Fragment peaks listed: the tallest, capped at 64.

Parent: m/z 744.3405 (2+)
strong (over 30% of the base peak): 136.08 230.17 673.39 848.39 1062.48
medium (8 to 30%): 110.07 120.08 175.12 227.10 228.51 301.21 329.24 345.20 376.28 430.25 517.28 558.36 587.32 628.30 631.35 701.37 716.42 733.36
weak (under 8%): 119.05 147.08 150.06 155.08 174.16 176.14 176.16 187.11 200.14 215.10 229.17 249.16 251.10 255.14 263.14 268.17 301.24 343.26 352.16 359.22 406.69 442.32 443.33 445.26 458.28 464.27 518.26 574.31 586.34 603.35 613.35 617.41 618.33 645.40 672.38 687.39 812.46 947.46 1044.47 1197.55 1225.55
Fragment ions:
150.06 → y1
263.14 → y2
301.21 → b1
430.25 → b2
517.28 → b3
618.33 → b4
733.36 → b5
848.39 → b6
947.46 → b7
1062.48 → b8
1225.55 → b9
1044.47 → b8-H2O
1197.55 → a9
136.08 → Imm-Y
230.17 → whole tag
Sequence: [+229.1629]-AESTDDVDYIM
Conf.: very strong, 99%
Mods: a TMT 6/10/11-plex tag on the N-terminus
Elemental formula: C60[13C]4H99N12[15N]O25S
Error: -2.4 ppm
Matched intensity: 50%
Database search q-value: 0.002
Peptide ends: one end was not made by the enzyme
Order not fixed by the main ion series: none

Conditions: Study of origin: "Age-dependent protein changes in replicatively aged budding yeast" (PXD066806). Organism(s): Saccharomyces cerevisiae. Nuclei isolated with a kit, bead-beaten in urea buffer, reduced, alkylated, methanol/chloroform precipitated, trypsin digested, C18 desalted, TMT labelled and pooled; nano C18 LC, 2 h gradient, Q Exactive HF-X, HCD MS2. Sample details: strain: BY4743 (diploid); material: isolated nuclei. Protein digestion was performed with trypsin.